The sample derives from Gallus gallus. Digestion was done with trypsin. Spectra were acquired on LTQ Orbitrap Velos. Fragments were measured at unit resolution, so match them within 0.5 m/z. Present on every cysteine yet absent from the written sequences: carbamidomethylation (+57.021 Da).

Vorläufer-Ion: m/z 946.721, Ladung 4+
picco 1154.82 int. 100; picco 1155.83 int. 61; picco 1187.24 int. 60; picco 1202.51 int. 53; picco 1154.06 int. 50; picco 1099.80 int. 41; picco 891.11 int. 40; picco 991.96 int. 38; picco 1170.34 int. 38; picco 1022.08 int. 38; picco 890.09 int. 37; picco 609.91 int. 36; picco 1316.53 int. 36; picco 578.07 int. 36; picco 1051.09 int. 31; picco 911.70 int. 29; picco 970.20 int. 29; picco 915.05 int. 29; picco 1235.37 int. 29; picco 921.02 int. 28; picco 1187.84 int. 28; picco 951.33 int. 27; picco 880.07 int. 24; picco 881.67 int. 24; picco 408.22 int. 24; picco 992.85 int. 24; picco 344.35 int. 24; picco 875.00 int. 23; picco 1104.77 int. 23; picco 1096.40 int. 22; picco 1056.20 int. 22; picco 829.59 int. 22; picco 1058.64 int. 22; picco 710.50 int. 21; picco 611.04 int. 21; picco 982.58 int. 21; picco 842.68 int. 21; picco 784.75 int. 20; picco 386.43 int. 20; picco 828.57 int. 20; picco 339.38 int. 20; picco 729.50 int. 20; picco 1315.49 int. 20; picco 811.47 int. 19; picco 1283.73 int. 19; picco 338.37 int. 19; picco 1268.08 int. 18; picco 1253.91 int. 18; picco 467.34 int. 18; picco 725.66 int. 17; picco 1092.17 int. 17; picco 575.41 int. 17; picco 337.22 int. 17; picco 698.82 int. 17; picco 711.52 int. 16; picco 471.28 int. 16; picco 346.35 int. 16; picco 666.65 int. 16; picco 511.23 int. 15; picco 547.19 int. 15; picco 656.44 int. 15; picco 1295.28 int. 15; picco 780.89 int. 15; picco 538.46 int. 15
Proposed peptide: INPYM(ox)SSPCHIEMILTEKEQIVPKPEEEVAQK 0.55; alternatively INPYMSSPCHIEM(ox)ILTEKEQIVPKPEEEVAQK 0.35
The doubt is over which residue is modified.
Precursor neutral mass: 3782.855 Da
Peak annotations, assuming the first:
picco 1154.82 int. 100 = y10; picco 1155.83 int. 61 = y10 isotope; picco 1187.24 int. 60 = unassigned; picco 1202.51 int. 53 = unassigned; picco 1154.06 int. 50 = y29(3+); picco 1099.80 int. 41 = y28(3+); picco 891.11 int. 40 = unassigned; picco 991.96 int. 38 = y17(2+); picco 1170.34 int. 38 = y20(2+); picco 1022.08 int. 38 = unassigned; picco 890.09 int. 37 = unassigned; picco 609.91 int. 36 = unassigned; picco 1316.53 int. 36 = b11; picco 578.07 int. 36 = y10(2+); picco 1051.09 int. 31 = unassigned; picco 911.70 int. 29 = unassigned; picco 970.20 int. 29 = unassigned; picco 915.05 int. 29 = unassigned; picco 1235.37 int. 29 = unassigned; picco 921.02 int. 28 = unassigned; picco 1187.84 int. 28 = unassigned; picco 951.33 int. 27 = unassigned; picco 880.07 int. 24 = unassigned; picco 881.67 int. 24 = unassigned; picco 408.22 int. 24 = unassigned; picco 992.85 int. 24 = unassigned; picco 344.35 int. 24 = unassigned; picco 875.00 int. 23 = unassigned; picco 1104.77 int. 23 = y19(2+); picco 1096.40 int. 22 = unassigned; picco 1056.20 int. 22 = unassigned; picco 829.59 int. 22 = unassigned; picco 1058.64 int. 22 = unassigned; picco 710.50 int. 21 = unassigned; picco 611.04 int. 21 = unassigned; picco 982.58 int. 21 = unassigned; picco 842.68 int. 21 = unassigned; picco 784.75 int. 20 = unassigned; picco 386.43 int. 20 = unassigned; picco 828.57 int. 20 = unassigned; picco 339.38 int. 20 = unassigned; picco 729.50 int. 20 = unassigned; picco 1315.49 int. 20 = b22(2+); picco 811.47 int. 19 = unassigned; picco 1283.73 int. 19 = unassigned; picco 338.37 int. 19 = unassigned; picco 1268.08 int. 18 = unassigned; picco 1253.91 int. 18 = y11; picco 467.34 int. 18 = unassigned; picco 725.66 int. 17 = unassigned; picco 1092.17 int. 17 = unassigned; picco 575.41 int. 17 = unassigned; picco 337.22 int. 17 = unassigned; picco 698.82 int. 17 = unassigned; picco 711.52 int. 16 = unassigned; picco 471.28 int. 16 = b4-NH3; picco 346.35 int. 16 = y3; picco 666.65 int. 16 = unassigned; picco 511.23 int. 15 = unassigned; picco 547.19 int. 15 = unassigned; picco 656.44 int. 15 = unassigned; picco 1295.28 int. 15 = unassigned; picco 780.89 int. 15 = unassigned; picco 538.46 int. 15 = unassigned